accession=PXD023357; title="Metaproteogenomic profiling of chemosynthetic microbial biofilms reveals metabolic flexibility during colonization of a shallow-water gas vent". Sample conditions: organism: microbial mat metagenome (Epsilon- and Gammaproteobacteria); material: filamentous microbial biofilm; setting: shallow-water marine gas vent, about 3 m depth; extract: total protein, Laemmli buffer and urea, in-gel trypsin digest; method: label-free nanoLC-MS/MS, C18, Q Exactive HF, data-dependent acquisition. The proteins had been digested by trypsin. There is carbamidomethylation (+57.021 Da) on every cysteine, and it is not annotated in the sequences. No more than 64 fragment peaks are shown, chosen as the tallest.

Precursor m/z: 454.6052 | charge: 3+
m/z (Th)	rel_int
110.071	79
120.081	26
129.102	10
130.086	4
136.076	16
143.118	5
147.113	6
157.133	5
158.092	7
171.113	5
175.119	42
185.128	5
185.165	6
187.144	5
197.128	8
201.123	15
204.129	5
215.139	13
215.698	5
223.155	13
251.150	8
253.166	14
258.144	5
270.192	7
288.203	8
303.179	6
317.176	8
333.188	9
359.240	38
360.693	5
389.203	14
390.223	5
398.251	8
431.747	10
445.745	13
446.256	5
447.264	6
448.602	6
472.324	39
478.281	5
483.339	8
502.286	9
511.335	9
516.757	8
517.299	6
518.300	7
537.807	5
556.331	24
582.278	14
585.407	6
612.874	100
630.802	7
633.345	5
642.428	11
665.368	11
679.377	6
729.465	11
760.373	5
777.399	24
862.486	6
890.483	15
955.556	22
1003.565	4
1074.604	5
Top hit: HLRPESGLLALR (low, 50%); or HLRPESGLLAIR (low, 50%)
Assigned peaks (first sequence): 110.071 is Imm-H, 143.118 is internal GL-CO, 157.133 is internal LA-CO, 158.092 is y1-NH3, 171.113 is internal GL, 175.119 is y1, 185.128 is internal LA, 204.129 is b3++, 223.155 is a2, 251.150 is b2, 258.144 is internal SGL, 270.192 is y2-H2O, 288.203 is y2, 317.176 is b5++, 359.240 is y3, 360.693 is b6++, 389.203 is b7++, 390.223 is b3-NH3, 445.745 is b8++, 448.602 is precursor-H2O+++, 472.324 is y4, 478.281 is y9++, 502.286 is b9++, 537.807 is b10++, 556.331 is y10++, 585.407 is y5, 612.874 is y11++, 633.345 is b5, 642.428 is y6, 729.465 is y7, 760.373 is b7-NH3, 777.399 is b7, 862.486 is a8, 890.483 is b8, 955.556 is y9, 1003.565 is b9, 1074.604 is b10